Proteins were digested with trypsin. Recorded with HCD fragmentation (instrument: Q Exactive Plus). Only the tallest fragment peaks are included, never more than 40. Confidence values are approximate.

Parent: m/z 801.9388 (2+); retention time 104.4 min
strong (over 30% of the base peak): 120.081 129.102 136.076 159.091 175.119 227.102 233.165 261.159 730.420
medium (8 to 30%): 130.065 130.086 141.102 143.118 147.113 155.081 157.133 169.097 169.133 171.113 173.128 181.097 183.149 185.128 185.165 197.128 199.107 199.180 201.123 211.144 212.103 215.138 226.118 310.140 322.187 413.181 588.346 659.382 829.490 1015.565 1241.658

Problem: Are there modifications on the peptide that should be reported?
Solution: No reportable modification.

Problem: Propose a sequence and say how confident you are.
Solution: FLTPEWVAAATQLR
Match confidence: confident
Could also be: none

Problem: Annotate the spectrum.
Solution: 120.08 imm. F | 143.12 internal-VA-CO | 159.09 imm. W | 171.11 internal-VA | 175.12 y(1) | 181.10 internal-TP-H2O | 197.13 internal-LT-H2O | 199.11 internal-TP | 215.14 internal-LT | 227.10 internal-PE | 233.17 a(2) | 261.16 b(2) | 413.18 internal-PEW | 588.35 y(5) | 659.38 y(6) | 730.42 y(7) | 829.49 y(8) | 1015.57 y(9) | 1241.66 y(11)

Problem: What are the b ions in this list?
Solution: b2.

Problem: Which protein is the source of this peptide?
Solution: SCP2 domain-containing protein (BN381_10089, R4YVQ5, Candidatus Neomicrothrix), residues 6 to 19.

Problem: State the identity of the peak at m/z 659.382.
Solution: m/z 659.382 is identified as y(6), representing the last 6 residues (AATQLR), charge 1+.